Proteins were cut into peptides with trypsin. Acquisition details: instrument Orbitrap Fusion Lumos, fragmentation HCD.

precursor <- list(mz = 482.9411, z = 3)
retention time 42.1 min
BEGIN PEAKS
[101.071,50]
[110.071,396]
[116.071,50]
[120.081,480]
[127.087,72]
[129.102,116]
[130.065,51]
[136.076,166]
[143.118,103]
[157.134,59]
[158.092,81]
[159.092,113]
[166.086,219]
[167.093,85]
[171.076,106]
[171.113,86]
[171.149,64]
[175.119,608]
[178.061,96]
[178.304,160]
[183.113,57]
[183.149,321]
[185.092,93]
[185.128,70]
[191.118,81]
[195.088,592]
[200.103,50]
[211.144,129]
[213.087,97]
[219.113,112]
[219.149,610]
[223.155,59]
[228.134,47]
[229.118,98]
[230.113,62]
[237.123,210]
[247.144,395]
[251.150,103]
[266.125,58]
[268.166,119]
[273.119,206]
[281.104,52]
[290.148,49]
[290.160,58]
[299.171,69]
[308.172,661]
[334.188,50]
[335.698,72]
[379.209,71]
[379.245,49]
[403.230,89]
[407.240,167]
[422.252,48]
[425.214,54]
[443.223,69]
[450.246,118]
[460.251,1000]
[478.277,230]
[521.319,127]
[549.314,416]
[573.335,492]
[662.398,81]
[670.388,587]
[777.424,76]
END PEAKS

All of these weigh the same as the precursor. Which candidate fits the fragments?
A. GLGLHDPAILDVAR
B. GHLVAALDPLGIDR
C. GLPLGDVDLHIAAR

B: GHLVAALDPLGIDR. Matched b and y ion counts: 6 for A, 14 for B and 3 for C.

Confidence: 99%
Peak annotations:
y1 +R: 175.12
y2 +D: 290.15
y3 +I: 403.23
y4 +G: 460.25
y5 +L: 573.34
y6 +P: 670.39
y6²⁺: 335.70
b2 +GH: 195.09
b3 +L: 308.17
b4 +V: 407.24
b5 +A: 478.28
b6 +A: 549.31
b7 +L: 662.40
b8 +D: 777.42
y1-NH3: 158.09
y2-NH3: 273.12
y4-NH3: 443.22
b3-H2O: 290.16
a2: 167.09
a4: 379.25
a6: 521.32
int VA-CO: 143.12
int AL-CO: 157.13
int VA: 171.11
int PL-CO: 183.15
int DP-CO: 185.09
int AL: 185.13
int PL: 211.14
int DP: 213.09
int HL-CO: 223.16
int LD: 229.12
int HL: 251.15
int PLG: 268.17
immonium H: 110.07